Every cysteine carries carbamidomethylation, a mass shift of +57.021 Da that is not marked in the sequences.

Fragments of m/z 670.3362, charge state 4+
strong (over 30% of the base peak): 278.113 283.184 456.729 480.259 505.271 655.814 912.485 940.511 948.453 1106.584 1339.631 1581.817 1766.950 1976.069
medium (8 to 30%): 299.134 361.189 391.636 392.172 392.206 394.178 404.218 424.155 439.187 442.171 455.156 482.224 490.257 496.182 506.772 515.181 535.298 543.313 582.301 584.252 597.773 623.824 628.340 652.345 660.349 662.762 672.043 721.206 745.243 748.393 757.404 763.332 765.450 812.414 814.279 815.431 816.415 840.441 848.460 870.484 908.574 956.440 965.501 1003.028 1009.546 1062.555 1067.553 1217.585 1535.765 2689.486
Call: DYYNFPLALSGPPHPPPPTHPHAR - fairly high, 90%
Modifications: none
Theoretical neutral mass: 2677.3190 Da
Mass error: -1.2 ppm
Intensity explained: 23%
From protein: Androgen receptor (Ar, P19091)
Location: 356-379
Precursor neutral mass: 2677.316 Da
Order not shown by the fragments: D1-F5, P6-L9, S10-H14, P18-H20, P21-R24
Labelled peaks: b3-H2O 424.155; y4 480.259; y9++ 505.271; y7 815.431; y8 912.485; y9 1009.546; y10 1106.584; y15 1581.817; y19 1976.069

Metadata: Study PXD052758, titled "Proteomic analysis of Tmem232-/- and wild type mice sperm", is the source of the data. The biological source of the sample is Mus musculus. Sample details: material: sperm from caudal epididymis; time: 8 weeks old; multiplexed genotypes: Tmem232 knockout and wild type. The digesting enzyme was trypsin. Spectrometer: timsTOF Pro. Charge deconvolution was applied to those fragments whose charge was readable.